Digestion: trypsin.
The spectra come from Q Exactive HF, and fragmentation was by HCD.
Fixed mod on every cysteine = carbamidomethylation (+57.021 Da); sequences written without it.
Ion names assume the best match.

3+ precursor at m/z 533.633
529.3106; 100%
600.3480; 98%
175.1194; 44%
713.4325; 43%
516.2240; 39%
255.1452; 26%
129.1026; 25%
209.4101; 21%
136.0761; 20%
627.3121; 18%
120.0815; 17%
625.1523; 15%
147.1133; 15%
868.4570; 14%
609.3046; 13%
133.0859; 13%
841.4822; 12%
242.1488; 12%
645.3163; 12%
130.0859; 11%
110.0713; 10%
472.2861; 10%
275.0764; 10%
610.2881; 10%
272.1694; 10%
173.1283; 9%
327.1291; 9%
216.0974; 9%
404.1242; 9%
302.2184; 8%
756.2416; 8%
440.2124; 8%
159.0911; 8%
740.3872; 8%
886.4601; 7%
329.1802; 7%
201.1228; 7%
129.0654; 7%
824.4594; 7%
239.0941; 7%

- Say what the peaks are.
  129.07 -> AG internal, 173.13 -> SL-28 internal, 175.12 -> y1, 201.12 -> SL internal, 216.10 -> b2, 242.15 -> QL internal, 255.15 -> y2-17, 272.17 -> y2, 327.13 -> b3-17, 329.18 -> SQL internal, 440.21 -> b4-17, 472.29 -> y4, 529.31 -> y5, 600.35 -> y6, 627.31 -> b6-18, 645.32 -> b6, 713.43 -> y7, 740.39 -> b7-18, 824.46 -> y8-17, 841.48 -> y8, 868.46 -> b8-18, 886.46 -> b8

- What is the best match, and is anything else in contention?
  QSQLTSLQIAGSLPR
How sure: very high

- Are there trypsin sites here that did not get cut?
  No, none.